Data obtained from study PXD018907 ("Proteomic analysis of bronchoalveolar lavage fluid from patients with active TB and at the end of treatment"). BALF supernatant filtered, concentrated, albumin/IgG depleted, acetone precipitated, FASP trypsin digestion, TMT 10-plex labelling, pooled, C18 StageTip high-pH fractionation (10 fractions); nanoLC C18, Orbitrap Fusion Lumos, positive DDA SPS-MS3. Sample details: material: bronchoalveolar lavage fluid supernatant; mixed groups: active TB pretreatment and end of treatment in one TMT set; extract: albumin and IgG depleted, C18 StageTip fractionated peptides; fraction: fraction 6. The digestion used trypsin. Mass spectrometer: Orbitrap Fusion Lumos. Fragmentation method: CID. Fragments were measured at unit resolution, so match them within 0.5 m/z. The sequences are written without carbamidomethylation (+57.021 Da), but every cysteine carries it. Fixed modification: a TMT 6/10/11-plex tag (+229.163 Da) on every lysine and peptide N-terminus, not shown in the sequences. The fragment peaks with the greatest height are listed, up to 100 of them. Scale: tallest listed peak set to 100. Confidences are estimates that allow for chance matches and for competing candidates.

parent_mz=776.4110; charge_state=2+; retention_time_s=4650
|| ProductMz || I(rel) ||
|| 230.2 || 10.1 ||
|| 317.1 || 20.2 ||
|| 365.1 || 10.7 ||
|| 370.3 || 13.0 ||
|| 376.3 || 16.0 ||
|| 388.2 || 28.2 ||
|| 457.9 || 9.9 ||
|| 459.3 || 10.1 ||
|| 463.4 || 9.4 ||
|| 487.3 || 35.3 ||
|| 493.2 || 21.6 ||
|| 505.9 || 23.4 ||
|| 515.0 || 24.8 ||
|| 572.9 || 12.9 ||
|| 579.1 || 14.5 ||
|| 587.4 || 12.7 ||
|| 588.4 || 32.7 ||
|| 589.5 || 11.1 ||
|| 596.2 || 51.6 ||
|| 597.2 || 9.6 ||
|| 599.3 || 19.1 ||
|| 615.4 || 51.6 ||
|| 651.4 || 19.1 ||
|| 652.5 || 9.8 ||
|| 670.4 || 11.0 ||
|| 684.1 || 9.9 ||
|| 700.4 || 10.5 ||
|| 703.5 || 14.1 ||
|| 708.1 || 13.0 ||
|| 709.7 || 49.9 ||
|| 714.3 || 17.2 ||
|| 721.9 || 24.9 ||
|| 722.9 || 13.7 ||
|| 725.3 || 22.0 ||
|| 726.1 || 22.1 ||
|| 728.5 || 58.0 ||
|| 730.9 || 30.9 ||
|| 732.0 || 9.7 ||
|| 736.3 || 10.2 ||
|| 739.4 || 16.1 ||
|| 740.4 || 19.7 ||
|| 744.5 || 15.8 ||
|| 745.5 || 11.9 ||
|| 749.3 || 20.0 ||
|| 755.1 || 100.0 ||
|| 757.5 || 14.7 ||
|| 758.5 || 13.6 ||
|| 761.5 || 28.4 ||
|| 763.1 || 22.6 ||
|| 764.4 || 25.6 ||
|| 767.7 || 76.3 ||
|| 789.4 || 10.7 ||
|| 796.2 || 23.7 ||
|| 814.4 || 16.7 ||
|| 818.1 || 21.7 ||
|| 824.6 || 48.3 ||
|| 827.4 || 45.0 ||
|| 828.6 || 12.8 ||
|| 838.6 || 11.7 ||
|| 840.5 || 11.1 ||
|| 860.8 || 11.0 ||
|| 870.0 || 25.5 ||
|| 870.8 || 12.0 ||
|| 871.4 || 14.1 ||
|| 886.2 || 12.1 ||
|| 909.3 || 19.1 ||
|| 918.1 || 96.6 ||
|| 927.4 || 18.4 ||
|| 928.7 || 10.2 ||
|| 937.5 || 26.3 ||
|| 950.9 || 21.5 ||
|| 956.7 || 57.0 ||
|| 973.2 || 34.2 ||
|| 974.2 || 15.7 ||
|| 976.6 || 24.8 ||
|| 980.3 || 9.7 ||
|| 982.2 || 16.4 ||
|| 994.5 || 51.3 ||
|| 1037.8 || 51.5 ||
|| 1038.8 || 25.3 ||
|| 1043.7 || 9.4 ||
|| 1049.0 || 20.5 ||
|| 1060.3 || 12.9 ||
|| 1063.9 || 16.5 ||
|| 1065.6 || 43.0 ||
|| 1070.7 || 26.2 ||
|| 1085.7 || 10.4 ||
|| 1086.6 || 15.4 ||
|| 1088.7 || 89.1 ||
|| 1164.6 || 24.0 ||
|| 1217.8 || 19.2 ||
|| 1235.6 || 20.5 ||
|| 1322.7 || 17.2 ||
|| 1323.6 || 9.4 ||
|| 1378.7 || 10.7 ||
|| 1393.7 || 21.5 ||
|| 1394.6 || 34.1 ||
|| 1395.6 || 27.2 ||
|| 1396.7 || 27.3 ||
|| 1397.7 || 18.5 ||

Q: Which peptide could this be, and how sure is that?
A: SAVQLVENFCR
ID confidence: 0.99
Other candidates: none found

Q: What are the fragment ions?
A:
  596.2 y4
  725.3 y5
  824.6 y6
  937.5 y7
  1065.6 y8
  1164.6 y9
  1235.6 y10
  388.2 b2
  487.3 b3
  615.4 b4
  728.5 b5
  827.4 b6
  956.7 b7
  1070.7 b8
  459.3 a3
  587.4 a4
  317.1 b1 or y2-H2O
  767.7 parent-H2O^2
  597.2 y4+i
  828.6 b6+i